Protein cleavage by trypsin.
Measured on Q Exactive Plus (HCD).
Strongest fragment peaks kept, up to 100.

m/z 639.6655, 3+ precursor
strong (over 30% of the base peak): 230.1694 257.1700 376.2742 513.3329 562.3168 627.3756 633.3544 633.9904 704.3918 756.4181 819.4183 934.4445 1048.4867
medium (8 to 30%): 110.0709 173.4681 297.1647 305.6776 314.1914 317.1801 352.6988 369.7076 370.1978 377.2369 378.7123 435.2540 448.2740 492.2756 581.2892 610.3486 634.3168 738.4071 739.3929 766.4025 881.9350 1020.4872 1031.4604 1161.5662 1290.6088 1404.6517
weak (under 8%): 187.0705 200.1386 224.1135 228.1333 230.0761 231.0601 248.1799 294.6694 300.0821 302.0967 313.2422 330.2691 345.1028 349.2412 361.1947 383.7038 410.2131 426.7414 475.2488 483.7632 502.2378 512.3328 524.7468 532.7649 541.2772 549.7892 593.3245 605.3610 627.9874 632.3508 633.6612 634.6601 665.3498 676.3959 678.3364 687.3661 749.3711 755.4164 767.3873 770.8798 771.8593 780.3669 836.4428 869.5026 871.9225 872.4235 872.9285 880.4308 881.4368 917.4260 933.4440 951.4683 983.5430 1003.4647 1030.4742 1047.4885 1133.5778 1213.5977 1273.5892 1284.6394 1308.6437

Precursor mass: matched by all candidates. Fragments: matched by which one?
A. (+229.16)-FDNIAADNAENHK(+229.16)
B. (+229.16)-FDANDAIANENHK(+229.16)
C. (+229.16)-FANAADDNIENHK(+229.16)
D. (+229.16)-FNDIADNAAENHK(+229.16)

Which one? C, (+229.16)-FANAADDNIENHK(+229.16).

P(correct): 99%
Explained peaks:
1048.49	b8
934.44	b7
756.42	y4
376.27	y1
633.35	b4
627.38	y3
513.33	y2
633.99	prec-NH3+++
704.39	b5
230.17	cleaved tag
819.42	b6
562.32	b3
257.17	y2++
314.19	y3++
739.39	y4-NH3
738.41	y4-H2O
110.07	immonium H
369.71	y4-H2O++
448.27	b2
1290.61	b10
492.28	y6++
435.25	y5++
377.24	b1
305.68	y3-NH3++
1161.57	b9
378.71	y4++
1031.46	b8-NH3
1404.65	b11
370.20	y4-NH3++
1020.49	a8
610.35	y3-NH3
869.50	y5
605.36	a4
633.66	prec-H2O+++
345.10	int DDN
230.08	int DN
1030.47	b8-H2O
1133.58	a9
349.24	a1
302.10	int ADD
983.54	y6
1213.60	y8
231.06	int DD
483.76	y6-NH3++
687.37	b5-NH3
676.40	a5
770.88	y12++
426.74	y5-NH3++
549.79	y7++
1284.64	y9
541.28	y7-NH3++
678.34	y10++
200.14	int NI-CO
917.43	b7-NH3
1273.59	b10-NH3
228.13	int NI
187.07	int AD